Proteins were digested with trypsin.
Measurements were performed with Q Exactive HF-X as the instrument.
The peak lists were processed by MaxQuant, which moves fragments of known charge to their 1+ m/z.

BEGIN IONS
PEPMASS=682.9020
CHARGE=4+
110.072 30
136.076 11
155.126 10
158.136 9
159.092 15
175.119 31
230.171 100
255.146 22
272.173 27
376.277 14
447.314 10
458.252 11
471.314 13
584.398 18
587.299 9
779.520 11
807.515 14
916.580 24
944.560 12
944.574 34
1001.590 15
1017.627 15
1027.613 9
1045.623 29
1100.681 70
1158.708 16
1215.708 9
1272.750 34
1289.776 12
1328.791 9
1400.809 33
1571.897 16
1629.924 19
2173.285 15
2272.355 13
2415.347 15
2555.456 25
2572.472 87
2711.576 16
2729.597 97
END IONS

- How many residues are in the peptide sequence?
  It contains 17 residues.

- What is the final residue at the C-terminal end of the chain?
  R, that is, arginine.

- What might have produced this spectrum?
  [TMT6plex]-GYK[TMT6plex]HTLNQIDSVK[TMT6plex]VWPR, 0.99

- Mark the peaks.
  175.119 y1; 272.173 y2; 458.252 y3; 1100.681 y7; 1215.708 y8; 1328.791 y9; 807.515 b3; 944.574 b4; 1045.623 b5; 1158.708 b6; 1272.750 b7; 1400.809 b8; 255.146 y2-NH3; 1027.613 b5-H2O; 779.520 a3; 916.580 a4; 1017.627 a5; 110.072 imm(H); 136.076 imm(Y); 159.092 imm(W); 230.171 whole tag

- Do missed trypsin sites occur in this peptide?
  2 missed, following K3 and K13.

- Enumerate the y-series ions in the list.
  y1, y2, y3, y7, y8 and y9.

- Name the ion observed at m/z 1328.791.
  The peak at m/z 1328.791 is y9: the last 9 residues (IDSVKVWPR), charge 1+.

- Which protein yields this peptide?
  Alpha-2-HS-glycoprotein (AHSG, P12763, Bos taurus), residues 55 to 71.